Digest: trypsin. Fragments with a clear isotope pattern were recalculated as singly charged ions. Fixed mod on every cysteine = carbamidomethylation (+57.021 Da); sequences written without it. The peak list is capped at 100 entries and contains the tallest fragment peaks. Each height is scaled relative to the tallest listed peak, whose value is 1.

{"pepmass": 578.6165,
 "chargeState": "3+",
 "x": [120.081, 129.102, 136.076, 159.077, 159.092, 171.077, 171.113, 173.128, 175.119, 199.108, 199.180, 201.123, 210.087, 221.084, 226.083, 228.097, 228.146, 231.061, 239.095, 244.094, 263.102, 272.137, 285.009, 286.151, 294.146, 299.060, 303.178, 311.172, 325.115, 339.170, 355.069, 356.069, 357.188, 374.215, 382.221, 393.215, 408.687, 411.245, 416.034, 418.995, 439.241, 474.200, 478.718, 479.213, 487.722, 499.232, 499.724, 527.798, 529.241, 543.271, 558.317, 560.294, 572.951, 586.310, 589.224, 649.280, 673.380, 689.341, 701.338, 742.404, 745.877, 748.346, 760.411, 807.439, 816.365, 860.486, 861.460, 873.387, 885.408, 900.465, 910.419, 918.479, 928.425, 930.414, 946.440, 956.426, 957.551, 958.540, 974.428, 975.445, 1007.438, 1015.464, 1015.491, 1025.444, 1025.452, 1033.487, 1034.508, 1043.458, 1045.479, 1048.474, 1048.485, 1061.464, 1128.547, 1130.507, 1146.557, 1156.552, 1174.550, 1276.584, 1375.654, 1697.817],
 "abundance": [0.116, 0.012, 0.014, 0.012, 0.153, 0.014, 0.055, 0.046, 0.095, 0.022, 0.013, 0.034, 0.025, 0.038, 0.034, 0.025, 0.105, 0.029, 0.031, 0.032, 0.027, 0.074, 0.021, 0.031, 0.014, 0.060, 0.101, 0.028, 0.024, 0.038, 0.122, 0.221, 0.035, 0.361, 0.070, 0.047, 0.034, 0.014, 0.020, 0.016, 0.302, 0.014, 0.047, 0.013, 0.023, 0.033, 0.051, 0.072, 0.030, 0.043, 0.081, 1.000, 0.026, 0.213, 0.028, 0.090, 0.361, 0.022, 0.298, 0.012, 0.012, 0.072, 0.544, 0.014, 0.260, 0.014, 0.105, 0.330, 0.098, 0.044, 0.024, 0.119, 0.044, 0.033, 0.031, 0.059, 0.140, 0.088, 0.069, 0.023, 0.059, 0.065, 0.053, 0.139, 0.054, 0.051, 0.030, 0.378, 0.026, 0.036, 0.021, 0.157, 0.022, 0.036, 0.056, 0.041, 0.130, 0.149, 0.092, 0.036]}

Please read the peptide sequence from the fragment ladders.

Neutral mass 1732.828 Da (precursor m/z 578.6165, 3+).

y-ion ladder, read starting at the C-terminus, from H2O plus a proton (19.018):
y1 175.119: +156.101 = R
y2 303.178: +128.059 = Q
y3 374.215: +71.037 = A
y4 560.294: +186.079 = W
y5 673.380: +113.086 = L/I
y6 760.411: +87.031 = S
y7 861.460: +101.049 = T
y8 918.479: +57.019 = G
Subtracting the last y ion from MH+: 815.36 = a gap, not read here

b ions: N-terminus first, starting mass one proton (1.007):
b2 228.146: +227.139 = a gap that could be A + R, or L/I + N, or Q + V
b4 382.221: +154.075 = a gap that could be G + P
b5 439.241: +57.020 = G
b6 586.310: +147.069 = F
b7 701.338: +115.028 = D
b8 816.365: +115.027 = D
b9 873.387: +57.022 = G
b10 974.428: +101.041 = T
b11 1061.464: +87.036 = S
b12 1174.550: +113.086 = L/I

What the steps support is [227.139 Da][154.075 Da]GFDDGTSLWAQR; they leave the rest open. Any L could be I.

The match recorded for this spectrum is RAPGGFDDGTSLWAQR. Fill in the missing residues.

227.139: RA, 227.138 by calculation
154.075: PG, 154.074 by calculation
Total: 1732.828 Da calculated, 1732.828 Da from the precursor.

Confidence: high
Assignments:
120.081 → Imm-F
159.077 → internal GT
159.092 → Imm-W
173.128 → internal SL-CO
175.119 → y1
201.123 → internal SL
228.146 → b2
231.061 → internal DD
263.102 → internal FD
272.137 → y4-NH3(2+)
286.151 → y2-NH3
303.178 → y2
357.188 → y3-NH3
374.215 → y3
382.221 → b4
408.687 → b8(2+)
411.245 → a5
439.241 → b5
474.200 → internal PGGFD
478.718 → b10-H2O(2+)
487.722 → b10(2+)
543.271 → y4-NH3
558.317 → a6
560.294 → y4
586.310 → b6
589.224 → internal PGGFDD
673.380 → y5
701.338 → b7
742.404 → y6-H2O
760.411 → y6
816.365 → b8
861.460 → y7
873.387 → b9
900.465 → y8-H2O
918.479 → y8
946.440 → a10
956.426 → b10-H2O
974.428 → b10
1015.491 → y9-H2O
1043.458 → b11-H2O
1061.464 → b11
1146.557 → a12
1174.550 → b12